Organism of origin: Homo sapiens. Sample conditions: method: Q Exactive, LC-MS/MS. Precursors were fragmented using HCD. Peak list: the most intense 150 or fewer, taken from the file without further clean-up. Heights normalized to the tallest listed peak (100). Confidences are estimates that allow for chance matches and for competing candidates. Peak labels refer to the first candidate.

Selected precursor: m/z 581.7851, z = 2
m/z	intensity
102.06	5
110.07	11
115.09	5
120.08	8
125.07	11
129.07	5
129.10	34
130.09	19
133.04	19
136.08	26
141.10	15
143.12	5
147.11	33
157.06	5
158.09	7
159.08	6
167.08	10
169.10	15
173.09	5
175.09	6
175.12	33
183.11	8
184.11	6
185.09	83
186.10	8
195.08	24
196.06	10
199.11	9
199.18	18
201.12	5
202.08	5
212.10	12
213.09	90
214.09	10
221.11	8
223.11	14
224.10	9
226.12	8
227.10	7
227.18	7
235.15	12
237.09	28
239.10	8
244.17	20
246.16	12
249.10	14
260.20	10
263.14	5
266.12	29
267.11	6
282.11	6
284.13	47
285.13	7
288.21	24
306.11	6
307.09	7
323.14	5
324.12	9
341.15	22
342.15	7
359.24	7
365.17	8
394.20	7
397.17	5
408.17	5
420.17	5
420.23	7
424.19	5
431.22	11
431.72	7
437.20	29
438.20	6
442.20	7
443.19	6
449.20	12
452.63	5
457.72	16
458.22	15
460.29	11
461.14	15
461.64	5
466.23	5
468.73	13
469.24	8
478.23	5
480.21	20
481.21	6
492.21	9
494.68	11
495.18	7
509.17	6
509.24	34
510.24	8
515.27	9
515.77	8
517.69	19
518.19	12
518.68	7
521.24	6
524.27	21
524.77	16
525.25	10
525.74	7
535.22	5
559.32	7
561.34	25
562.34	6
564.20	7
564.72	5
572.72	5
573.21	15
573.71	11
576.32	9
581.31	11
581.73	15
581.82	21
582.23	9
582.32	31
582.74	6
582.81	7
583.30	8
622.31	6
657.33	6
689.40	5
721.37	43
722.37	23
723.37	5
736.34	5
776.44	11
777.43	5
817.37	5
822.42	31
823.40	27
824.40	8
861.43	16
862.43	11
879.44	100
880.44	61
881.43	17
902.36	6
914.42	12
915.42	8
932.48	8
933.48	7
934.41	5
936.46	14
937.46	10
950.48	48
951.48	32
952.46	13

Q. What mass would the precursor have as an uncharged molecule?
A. 1161.556 Da, the result of (m/z minus 1.00728) times 2.

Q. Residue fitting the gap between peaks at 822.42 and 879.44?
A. The interval measures 57.02 and matches glycine (G), residue mass 57.02.

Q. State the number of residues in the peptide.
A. It contains 11 residues.

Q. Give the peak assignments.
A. y_1 (175.12) | y_2 (246.16) | y_3 (359.24) | y_4 (460.29) | y_5 (561.34) | y_6 (721.37) | y_7 (822.42) | y_8 (879.44) | y_9 (950.48) | y_10^2+ (524.27) | b_2 (213.09) | b_3 (284.13) | b_4 (341.15) | b_5 (442.20) | y_1-NH3 (158.09) | y_8-H2O (861.43) | y_8-H2O^2+ (431.22) | y_9-H2O (932.48) | y_10-H2O^2+ (515.27) | b_2-H2O (195.08) | b_3-H2O (266.12) | b_4-H2O (323.14) | b_5-H2O (424.19) | a_2 (185.09) | int. AG (129.07) | int. PA-CO (141.10) | int. GT (159.08) | int. PA (169.10) | int. PAG (226.12) | C(cam) immonium (133.04) | a_2 isotope (186.10) | b_2 isotope (214.09) | b_3 isotope (285.13) | y_8-H2O^2+ isotope (431.72) | y_10-H2O^2+ isotope (515.77) | y_10^2+ isotope (524.77) | y_6 isotope (722.37) | y_6 2nd isotope (723.37) | y_8-H2O isotope (862.43) | y_8 isotope (880.44) | y_9-H2O isotope (933.48) | y_9 isotope (951.48)

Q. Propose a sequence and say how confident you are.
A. DPAGTC(cam)TTLAR
Assignment confidence: 99%
Also possible: none

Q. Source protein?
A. Sarcosine dehydrogenase, mitochondrial (SARDH, Q9UL12), residues 212 to 222.

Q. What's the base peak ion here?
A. At m/z 879.44 the ion is y_8, which denotes the last 8 residues (GTCTTLAR), charge 1+.

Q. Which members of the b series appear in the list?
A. b2, b3, b4 and b5.

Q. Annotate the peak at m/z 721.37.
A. Identity of m/z 721.37: y_6 - the last 6 residues (CTTLAR), charge 1+.